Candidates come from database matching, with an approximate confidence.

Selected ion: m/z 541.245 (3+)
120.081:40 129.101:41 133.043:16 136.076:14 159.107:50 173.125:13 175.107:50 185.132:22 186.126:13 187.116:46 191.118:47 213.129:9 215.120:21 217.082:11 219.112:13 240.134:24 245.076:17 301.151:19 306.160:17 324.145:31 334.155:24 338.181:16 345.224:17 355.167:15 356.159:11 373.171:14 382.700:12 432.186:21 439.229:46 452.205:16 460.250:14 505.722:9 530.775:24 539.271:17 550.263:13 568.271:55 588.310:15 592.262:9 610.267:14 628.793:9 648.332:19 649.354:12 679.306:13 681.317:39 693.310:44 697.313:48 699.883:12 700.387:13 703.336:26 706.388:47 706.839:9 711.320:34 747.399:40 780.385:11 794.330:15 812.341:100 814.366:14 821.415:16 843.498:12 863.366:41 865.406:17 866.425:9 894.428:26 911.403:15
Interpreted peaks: 338.181 [y2]; 439.229 [y3]; 568.271 [y4]; 697.313 [y5]; 812.341 [y6]; 911.403 [y7]; 324.145 [b2]; 452.205 [b3]; 610.267 [b5]; 711.320 [b6]; 550.263 [y4-H2O]; 679.306 [y5-H2O]; 794.330 [y6-H2O]; 693.310 [b6-H2O]; 136.076 [imm Y]
Likeliest peptide: WHQSATVDEETYR, probability 99%
Calculated monoisotopic mass: 1620.7168 Da
Matched intensity: 31%
Species: Escherichia coli
Measured neutral mass: 1620.713 Da

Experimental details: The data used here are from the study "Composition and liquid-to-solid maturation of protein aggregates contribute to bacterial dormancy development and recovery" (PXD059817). Species sampled: Escherichia coli. The study examines how protein aggregation, especially of energy-related proteins, drives ATP depletion and dormancy in Escherichia coli, and how aggregates mature from liquid-like condensates to solid aggregates during the transition from persister to viable-but-nonculturable state. Insoluble protein aggregates were isolated from cultures and analysed by proteomics; only one run is deposited. Conditions of this sample: material: cells; extract: insoluble protein aggregates (detergent-washed pellet). Protease: trypsin. MS used: Q Exactive HF.